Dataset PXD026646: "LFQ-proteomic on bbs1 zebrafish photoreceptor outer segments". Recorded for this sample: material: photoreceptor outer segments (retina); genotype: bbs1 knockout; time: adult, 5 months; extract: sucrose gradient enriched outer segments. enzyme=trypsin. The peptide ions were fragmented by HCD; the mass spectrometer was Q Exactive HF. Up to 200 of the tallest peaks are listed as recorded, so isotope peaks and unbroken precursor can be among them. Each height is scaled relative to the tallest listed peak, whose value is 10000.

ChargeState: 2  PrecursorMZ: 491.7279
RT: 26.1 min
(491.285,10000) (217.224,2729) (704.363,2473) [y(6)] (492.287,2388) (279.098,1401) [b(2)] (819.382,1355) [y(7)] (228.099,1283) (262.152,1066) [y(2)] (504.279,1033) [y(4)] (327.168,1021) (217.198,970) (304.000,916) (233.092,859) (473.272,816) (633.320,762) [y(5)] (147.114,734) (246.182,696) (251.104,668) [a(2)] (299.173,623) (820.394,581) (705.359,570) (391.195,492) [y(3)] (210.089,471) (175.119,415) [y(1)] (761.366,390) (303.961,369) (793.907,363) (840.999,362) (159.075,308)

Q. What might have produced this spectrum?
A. YDAELESR
Conf.: very high

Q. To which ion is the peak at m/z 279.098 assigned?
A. m/z: 279.098 | Ion: b(2) | Description: the first 2 residues (YD), charge 1+

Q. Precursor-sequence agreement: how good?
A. Calculated m/z: 491.7274; error: +0.9 ppm.